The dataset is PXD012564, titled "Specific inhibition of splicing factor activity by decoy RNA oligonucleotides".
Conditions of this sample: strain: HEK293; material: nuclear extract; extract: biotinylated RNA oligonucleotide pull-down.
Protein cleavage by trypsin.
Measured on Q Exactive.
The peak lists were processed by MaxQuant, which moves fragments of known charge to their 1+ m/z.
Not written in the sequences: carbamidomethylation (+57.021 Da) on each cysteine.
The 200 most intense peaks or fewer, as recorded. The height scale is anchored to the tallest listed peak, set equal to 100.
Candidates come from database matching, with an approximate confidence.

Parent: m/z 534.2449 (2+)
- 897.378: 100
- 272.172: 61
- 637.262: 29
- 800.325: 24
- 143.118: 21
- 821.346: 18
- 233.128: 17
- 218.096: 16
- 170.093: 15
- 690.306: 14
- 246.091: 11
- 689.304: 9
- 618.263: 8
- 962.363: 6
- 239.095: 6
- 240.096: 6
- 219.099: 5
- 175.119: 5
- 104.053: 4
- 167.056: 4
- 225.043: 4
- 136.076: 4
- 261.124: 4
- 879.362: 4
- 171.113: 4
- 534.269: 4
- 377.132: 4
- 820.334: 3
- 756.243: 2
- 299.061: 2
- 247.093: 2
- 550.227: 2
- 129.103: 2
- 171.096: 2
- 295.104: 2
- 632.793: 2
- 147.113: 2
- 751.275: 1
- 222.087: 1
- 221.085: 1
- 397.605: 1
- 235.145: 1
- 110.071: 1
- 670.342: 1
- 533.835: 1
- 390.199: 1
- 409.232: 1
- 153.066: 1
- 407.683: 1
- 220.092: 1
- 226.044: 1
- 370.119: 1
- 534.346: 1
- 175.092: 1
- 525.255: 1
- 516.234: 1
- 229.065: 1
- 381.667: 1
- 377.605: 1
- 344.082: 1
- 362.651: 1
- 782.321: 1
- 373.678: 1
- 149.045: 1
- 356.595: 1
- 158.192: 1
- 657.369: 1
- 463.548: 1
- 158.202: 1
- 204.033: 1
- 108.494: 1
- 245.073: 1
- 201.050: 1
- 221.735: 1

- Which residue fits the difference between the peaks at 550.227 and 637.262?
  The gap amounts to 87.035; the matching residue is serine (S) at residue mass 87.032.

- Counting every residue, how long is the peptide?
  9 amino acid residues.

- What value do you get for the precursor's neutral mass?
  A neutral mass of 1066.475 Da follows from (m/z − 1.00728) × 2.

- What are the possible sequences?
  GLPYSCNEK
Est. probability: 99%

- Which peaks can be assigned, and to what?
  y(1)-H2O (129.103) | Y immonium (136.076) | a(2) (143.118) | y(1) (147.113) | b(2) (171.113) | internal-PY-CO (233.128) | internal-PY (261.124) | y(3) (390.199) | y(4) (550.227) | y(5) (637.262) | internal-PYSCNE (751.275) | y(6)-H2O (782.321) | y(6) (800.325) | y(7)-H2O (879.362) | y(7) (897.378)